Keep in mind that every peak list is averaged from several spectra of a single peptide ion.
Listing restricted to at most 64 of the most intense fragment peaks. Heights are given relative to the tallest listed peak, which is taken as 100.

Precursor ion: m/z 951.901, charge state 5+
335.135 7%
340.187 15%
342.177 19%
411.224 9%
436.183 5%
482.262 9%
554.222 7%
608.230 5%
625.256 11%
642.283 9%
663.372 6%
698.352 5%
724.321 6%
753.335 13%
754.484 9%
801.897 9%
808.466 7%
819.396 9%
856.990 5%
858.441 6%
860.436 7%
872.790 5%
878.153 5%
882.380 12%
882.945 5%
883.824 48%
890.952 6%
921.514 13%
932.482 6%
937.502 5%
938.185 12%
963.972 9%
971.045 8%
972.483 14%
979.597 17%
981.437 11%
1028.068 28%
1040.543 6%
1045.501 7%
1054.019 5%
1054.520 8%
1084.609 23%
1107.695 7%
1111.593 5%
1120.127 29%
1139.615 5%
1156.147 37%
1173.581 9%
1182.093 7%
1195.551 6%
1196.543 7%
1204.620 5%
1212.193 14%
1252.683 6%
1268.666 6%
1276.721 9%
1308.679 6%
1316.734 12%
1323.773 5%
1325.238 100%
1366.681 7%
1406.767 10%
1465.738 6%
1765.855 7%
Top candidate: NNLDNAVEQLRQITGNYYPELAALNVENFKTDKPQPVNALLK
Conf.: probable, 90%
Chemical formula: C211H336N58O67
Bond coverage: 18 of 41
Source protein: Outer membrane protein TolC (tolC, P02930)
Taxon: Escherichia coli
Order taken from the database: N1-L3, D4-A6, V7-Q12, I13-N16, L21-A22, N28-K30, T31-D32, P34-Q35, P36-K42
Ion assignments: GNY internal = 335.135, PEL internal = 340.187, b3 = 342.177, PELA internal = 411.224, TGNY internal = 436.183, PELAA internal = 482.262, b5-NH3 = 554.222, b6-NH3 = 625.256, b6 = 642.283, b12++ = 698.352, b7-NH3 = 724.321, y7 = 754.484, y22+++ = 808.466, y15++ = 856.990, y24+++ = 883.824, b16++ = 890.952, y16++ = 921.514, y25+++ = 938.185, b17-NH3++ = 963.972, y17++ = 971.045, b17++ = 972.483, y9 = 979.597, b9-NH3 = 981.437, y18++ = 1028.068, b18-NH3++ = 1045.501, b18++ = 1054.019, b18++ M+1 = 1054.520, y19++ = 1084.609, y10 = 1107.695, y20++ = 1120.127, y22++ = 1212.193, y23++ = 1276.721, y24-NH3++ = 1316.734, y12 = 1323.773, y24++ = 1325.238, y25++ = 1406.767

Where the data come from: Biological source: Escherichia coli. For these spectra the fragmentation method was HCD.